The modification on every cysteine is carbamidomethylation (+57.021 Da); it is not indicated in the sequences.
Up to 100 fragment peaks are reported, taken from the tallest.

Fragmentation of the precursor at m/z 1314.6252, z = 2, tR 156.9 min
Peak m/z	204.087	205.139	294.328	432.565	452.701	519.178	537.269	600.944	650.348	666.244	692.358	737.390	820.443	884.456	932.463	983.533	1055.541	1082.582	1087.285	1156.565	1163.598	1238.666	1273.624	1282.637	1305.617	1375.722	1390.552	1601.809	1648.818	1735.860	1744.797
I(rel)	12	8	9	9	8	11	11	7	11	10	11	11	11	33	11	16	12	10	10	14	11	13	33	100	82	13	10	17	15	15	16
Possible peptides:
1) EMEEFVQSSGEHGVVVFSLGSM[+15.9949]VK 99%
Calculated mass: 2627.2247 Da; Explained intensity: 53%
Fragment annotation: 519.178 is b4, 537.269 is y5, 650.348 is y6, 666.244 is b5, 737.390 is y7, 884.456 is y8, 932.463 is y18 2+, 983.533 is y9, 1055.541 is y20 2+, 1082.582 is y10, 1238.666 is y12, 1305.617 is prec-H2O 2+, 1375.722 is y13, 1390.552 is b12, 1648.818 is y16, 1735.860 is y17, 1744.797 is b16

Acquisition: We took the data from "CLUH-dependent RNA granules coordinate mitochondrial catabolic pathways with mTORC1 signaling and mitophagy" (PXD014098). The sample derives from Mus musculus. Sample details: material: primary hepatocytes; genotype: liver-specific Cluh knockout. The enzyme used for digestion was trypsin. MS instrument: Q Exactive | fragmentation: HCD.